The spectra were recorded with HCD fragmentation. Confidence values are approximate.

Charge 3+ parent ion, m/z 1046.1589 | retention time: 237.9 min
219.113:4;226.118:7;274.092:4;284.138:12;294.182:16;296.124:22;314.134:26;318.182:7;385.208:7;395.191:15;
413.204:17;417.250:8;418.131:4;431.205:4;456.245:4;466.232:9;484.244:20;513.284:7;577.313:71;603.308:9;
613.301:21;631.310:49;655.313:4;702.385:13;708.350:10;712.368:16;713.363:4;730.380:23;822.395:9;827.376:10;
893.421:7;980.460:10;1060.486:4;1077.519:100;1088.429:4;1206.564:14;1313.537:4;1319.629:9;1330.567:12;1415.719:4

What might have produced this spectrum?
PDTVAFVPISGWNGDNM[+15.9949]LEPSANMPWFK
Match probability: 0.95

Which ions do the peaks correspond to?
219.113 -> int AF; 284.138 -> int PW; 294.182 -> y2; 296.124 -> b3-H2O; 314.134 -> b3; 318.182 -> int VAF; 385.208 -> a4; 395.191 -> b4-H2O; 413.204 -> b4; 417.250 -> int VAFV; 431.205 -> int PWF; 456.245 -> a5; 466.232 -> b5-H2O; 484.244 -> b5; 577.313 -> y4; 613.301 -> b6-H2O; 631.310 -> b6; 702.385 -> a7; 708.350 -> y5; 712.368 -> b7-H2O; 730.380 -> b7; 822.395 -> y6; 893.421 -> y7; 980.460 -> y8; 1060.486 -> y9-NH3; 1077.519 -> y9; 1206.564 -> y10; 1319.629 -> y11

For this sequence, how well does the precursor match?
The calculated m/z comes out at 1046.1563, for an error of +2.5 ppm.